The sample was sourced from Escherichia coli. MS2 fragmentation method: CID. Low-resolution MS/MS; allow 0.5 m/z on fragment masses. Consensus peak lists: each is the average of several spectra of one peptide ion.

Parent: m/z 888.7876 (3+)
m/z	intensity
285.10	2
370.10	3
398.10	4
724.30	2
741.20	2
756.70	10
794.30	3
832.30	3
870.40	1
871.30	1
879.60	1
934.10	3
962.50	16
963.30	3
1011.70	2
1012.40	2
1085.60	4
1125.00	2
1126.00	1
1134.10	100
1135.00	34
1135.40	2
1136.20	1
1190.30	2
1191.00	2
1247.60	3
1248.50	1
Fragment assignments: 934.10 = y(17)^2 | 962.50 = y(18)^2 +G | 1012.40 = y(19)^2 +V | 1085.60 = y(20)^2 +F | 1134.10 = y(21)^2 +P | 1191.00 = y(22)^2 +L | 794.30 = y(22)^3 | 1247.60 = y(23)^2 +N | 832.30 = y(23)^3 | 398.10 = b(4) | 1135.40 = y(9)-NH3 | 1125.00 = y(21)-H2O^2 | 370.10 = a(4) | 756.70 = b(16)^2 or y(21)^3
Proposed sequence: VANLPFVGSDVLASAAC(cam)MDKDVTKR
Posterior probability: 0.90
Modified residues: carbamidomethylation on C17; Formula: C114H190N32O37S2; Calculated mass: 2663.3411 Da; Explained intensity: 75%; Cleavages seen: 7 of 24; Source protein: D-alanine--D-alanine ligase A (ddlA, P0A6J8)